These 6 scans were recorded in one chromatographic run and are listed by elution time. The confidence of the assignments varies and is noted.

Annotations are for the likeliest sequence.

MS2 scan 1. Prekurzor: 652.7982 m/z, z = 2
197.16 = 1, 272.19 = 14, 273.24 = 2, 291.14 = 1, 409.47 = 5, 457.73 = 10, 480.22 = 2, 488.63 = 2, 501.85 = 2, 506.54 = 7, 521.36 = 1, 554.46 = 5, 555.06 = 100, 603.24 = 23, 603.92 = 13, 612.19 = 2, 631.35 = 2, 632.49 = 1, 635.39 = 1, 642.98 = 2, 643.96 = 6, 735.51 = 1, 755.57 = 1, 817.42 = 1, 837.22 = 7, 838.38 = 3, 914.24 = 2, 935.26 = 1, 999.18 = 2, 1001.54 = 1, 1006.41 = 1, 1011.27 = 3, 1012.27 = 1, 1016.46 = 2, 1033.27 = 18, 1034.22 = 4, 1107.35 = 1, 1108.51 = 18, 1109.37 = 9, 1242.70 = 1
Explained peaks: 272.19 = y2; 457.73 = y7^2; 506.54 = y8^2; 555.06 = y9^2; 603.24 = y10^2; 643.96 = precursor-H2O^2; 1011.27 = y8; 1012.27 = y8 13C; 1016.46 = b9-NH3; 1033.27 = b9; 1034.22 = b9 13C; 1108.51 = y9; 1109.37 = y9 13C
Candidates, best first:
1) VPPPPPC(+57.02)C(+47.98)HPR (prob. 85%)

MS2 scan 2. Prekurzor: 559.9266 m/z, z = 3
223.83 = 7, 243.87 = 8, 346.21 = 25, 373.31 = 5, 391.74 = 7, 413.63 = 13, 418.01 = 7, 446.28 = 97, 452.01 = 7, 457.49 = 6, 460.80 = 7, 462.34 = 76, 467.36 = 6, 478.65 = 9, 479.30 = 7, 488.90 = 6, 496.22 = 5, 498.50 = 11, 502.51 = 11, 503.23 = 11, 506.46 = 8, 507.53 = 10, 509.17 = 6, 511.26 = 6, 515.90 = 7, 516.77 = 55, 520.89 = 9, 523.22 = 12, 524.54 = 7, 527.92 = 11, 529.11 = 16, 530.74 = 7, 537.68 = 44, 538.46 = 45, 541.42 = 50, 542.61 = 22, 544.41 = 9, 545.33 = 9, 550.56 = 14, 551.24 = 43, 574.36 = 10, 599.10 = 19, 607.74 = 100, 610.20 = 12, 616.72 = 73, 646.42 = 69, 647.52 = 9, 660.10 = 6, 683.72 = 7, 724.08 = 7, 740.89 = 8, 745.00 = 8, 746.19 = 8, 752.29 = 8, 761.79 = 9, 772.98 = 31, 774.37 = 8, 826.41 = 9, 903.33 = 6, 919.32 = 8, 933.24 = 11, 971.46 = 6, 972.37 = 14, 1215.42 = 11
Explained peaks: 223.83 = y3^2; 373.31 = y6^2; 446.28 = y3; 467.36 = b8^2; 516.77 = b9^2; 538.46 = y9^2; 545.33 = y4; 607.74 = b11-H2O^2; 616.72 = b11^2; 646.42 = y5; 647.52 = y5 13C; 752.29 = b13^2; 933.24 = b8; 971.46 = y8-NH3
Candidates, best first:
1) HYTNSSQDVTVPC(+71.04)R (prob. 70%)

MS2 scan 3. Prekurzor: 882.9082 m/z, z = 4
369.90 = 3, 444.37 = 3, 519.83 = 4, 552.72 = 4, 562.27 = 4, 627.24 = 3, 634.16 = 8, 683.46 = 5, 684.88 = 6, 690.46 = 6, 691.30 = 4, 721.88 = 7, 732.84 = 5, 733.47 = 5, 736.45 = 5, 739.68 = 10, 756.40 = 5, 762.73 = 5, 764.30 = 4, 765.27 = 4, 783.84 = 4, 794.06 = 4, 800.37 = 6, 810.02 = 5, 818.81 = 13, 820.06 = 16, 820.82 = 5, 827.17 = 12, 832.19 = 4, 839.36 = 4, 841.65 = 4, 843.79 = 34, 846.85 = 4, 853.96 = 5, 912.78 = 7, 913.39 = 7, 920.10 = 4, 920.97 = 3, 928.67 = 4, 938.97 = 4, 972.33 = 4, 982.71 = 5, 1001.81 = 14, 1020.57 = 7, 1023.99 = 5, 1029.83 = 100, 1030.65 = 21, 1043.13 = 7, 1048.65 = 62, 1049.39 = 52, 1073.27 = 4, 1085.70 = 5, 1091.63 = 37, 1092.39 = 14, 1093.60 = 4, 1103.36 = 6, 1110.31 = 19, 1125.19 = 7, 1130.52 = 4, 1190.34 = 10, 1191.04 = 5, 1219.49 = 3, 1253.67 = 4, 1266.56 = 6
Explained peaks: 634.16 = y11^2; 827.17 = y15^2; 920.10 = y17^2; 938.97 = b17^2; 1001.81 = y18^2; 1029.83 = y27^3; 1048.65 = y28^3; 1091.63 = y29^3; 1110.31 = y20^2; 1190.34 = y21^2; 1266.56 = y11
Candidates, best first:
1) SAVQGPPERDLC(+57.02)GC(+57.02)YSVSSVLPGC(+57.02)AE(+14.02)PWNHGK (prob. 35%)

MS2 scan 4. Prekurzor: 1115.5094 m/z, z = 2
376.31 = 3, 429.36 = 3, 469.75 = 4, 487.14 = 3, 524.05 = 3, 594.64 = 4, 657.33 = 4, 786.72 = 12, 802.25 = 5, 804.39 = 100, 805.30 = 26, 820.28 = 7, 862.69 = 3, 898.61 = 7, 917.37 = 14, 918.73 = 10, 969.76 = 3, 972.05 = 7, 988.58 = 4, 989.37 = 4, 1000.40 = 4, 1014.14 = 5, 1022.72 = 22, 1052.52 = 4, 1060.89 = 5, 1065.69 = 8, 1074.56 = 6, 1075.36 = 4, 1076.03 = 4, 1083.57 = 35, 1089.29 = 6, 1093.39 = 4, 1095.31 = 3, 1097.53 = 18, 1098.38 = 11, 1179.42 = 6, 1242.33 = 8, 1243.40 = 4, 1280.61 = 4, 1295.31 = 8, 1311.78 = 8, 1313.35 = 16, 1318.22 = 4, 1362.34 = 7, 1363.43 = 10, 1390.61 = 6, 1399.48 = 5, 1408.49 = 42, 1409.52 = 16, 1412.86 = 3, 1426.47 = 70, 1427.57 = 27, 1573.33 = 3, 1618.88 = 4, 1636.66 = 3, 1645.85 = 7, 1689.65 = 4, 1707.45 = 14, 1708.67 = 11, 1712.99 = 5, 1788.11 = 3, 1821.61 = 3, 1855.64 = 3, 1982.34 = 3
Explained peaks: 376.31 = y3; 802.25 = b7-H2O; 804.39 = y7; 805.30 = y7 13C; 820.28 = b7; 917.37 = y8; 918.73 = b17-H2O^2; 972.05 = y17^2; 988.58 = y9; 1022.72 = y18^2; 1095.31 = b10-H2O; 1242.33 = b11; 1243.40 = b11 13C; 1295.31 = b12-H2O; 1313.35 = b12; 1408.49 = b13-H2O; 1409.52 = b13-H2O 13C; 1426.47 = b13; 1427.57 = b13 13C; 1636.66 = b15; 1689.65 = b16-H2O; 1707.45 = b16; 1708.67 = y15
Candidates, best first:
1) GETFSC(+47.98)M(+15.99)VGHEALPLAFTQK (prob. 90%)

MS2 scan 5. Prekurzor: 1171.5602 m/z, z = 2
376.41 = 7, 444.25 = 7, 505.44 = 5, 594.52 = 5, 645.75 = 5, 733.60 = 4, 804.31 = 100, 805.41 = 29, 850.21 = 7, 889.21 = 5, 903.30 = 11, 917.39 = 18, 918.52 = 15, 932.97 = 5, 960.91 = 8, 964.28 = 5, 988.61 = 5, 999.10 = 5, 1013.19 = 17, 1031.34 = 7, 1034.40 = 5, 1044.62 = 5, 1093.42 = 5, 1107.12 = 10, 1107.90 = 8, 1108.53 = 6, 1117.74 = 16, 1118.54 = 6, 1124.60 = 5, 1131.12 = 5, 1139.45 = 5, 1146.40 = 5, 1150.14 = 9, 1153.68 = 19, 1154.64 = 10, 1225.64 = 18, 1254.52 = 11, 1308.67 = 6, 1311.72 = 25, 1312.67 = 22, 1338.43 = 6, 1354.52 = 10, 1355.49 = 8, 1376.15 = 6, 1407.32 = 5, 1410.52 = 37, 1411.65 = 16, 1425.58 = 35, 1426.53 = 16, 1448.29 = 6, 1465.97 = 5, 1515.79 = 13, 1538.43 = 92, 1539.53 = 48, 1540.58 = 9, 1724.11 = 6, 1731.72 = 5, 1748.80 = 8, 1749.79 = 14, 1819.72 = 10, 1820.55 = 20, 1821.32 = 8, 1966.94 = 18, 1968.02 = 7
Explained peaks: 376.41 = y3; 505.44 = y4-H2O; 594.52 = y5; 804.31 = y7; 805.41 = y7 13C; 917.39 = y8; 964.28 = y17^2; 988.61 = y9; 1013.19 = b9-H2O; 1031.34 = b9; 1117.74 = y10; 1225.64 = b11; 1254.52 = y11; 1311.72 = y12; 1312.67 = y12 13C; 1354.52 = b12; 1355.49 = b12 13C; 1410.52 = y13; 1411.65 = y13 13C; 1425.58 = b13; 1426.53 = b13 13C; 1538.43 = b14; 1539.53 = b14 13C; 1731.72 = b16-NH3; 1748.80 = b16; 1819.72 = b17; 1966.94 = b18; 1968.02 = b18 13C
Candidates, best first:
1) KGETFSC(+47.98)MVGHEALPLAFTQK (prob. 70%)

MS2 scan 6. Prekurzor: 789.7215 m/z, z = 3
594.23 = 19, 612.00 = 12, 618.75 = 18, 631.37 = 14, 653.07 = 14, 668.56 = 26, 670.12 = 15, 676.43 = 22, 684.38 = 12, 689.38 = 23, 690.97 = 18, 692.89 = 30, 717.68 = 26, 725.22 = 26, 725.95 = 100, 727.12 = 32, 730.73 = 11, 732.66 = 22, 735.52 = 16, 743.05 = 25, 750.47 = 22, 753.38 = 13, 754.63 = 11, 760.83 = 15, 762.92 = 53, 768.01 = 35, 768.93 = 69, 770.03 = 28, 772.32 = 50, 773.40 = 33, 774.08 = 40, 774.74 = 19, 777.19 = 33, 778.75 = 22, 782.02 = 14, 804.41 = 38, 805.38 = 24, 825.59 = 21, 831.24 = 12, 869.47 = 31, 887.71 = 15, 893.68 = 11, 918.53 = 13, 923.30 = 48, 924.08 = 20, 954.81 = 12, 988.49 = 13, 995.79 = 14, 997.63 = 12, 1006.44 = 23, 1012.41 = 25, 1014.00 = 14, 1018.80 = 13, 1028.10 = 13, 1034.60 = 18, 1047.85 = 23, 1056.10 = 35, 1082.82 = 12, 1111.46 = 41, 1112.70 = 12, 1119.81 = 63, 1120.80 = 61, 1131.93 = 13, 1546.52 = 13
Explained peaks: 594.23 = y5; 618.75 = b11^2; 689.38 = y6-H2O; 725.95 = b13^2; 804.41 = y7; 805.38 = y7 13C; 831.24 = b15^2; 887.71 = b16^2; 923.30 = b17^2; 988.49 = y9; 1111.46 = b20^2; 1119.81 = y20^2
Candidates, best first:
1) KGDTFSC(+57.02)M(+15.99)VGHE(+14.02)ALPLAFTQK (prob. 35%)

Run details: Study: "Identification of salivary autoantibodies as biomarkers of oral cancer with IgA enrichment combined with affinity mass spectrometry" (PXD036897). The sample under study is from Homo sapiens. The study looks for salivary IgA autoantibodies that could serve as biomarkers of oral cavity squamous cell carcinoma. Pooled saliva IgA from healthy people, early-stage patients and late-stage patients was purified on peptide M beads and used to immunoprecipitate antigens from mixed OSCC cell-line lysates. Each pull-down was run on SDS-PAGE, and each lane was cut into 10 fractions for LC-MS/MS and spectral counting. Conditions of this sample: run type: fraction series; strain: OECM-1 and SCC4 cell lysate (mixed); material: antigens immunoprecipitated with salivary IgA; treatment: pull-down with pooled salivary IgA (peptide M beads); extract: SDS-PAGE in-gel tryptic digest; fraction: gel slice 05. The proteins underwent trypsin digestion. Instrument = LTQ Orbitrap XL; fragmentation = CID. Low-resolution MS/MS; allow 0.5 m/z on fragment masses.